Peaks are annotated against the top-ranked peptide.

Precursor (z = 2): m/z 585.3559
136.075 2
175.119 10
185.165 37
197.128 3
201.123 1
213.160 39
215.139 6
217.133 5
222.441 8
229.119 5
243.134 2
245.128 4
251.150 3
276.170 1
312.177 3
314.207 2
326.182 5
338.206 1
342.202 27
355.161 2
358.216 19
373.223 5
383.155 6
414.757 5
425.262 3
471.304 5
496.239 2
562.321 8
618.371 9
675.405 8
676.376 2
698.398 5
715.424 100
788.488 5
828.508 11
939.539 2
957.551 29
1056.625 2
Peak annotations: 175.12 = y1 +R, 471.30 = y4 +KPA, 618.37 = y5 +F, 715.42 = y6 +P, 358.22 = y6^2, 828.51 = y7 +I, 414.76 = y7^2, 957.55 = y8 +E, 1056.63 = y9 +V, 213.16 = b2 +LV, 342.20 = b3 +E, 326.18 = y3-NH3, 698.40 = y6-NH3, 939.54 = y8-H2O, 185.17 = a2, 314.21 = a3, 201.12 = int. VE-CO, 215.14 = int. EI-CO, 217.13 = int. PF-CO, 229.12 = int. VE, 243.13 = int. EI, 245.13 = int. PF, 276.17 = int. FK, 373.22 = int. PFK
Best candidate: LVEIPFKPAR, very strong
Modified residues: none; Monoisotopic mass: 1168.6968 Da; Precursor error: +0.4 ppm; Explained intensity: 86%; Bond coverage: 7 of 9; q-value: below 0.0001; Order taken from the database: K7-A9

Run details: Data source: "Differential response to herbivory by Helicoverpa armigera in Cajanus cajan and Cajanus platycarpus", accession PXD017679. Species: Cajanus cajan. The sample: material: leaf. Protease: trypsin. Spectrometer: Q Exactive HF.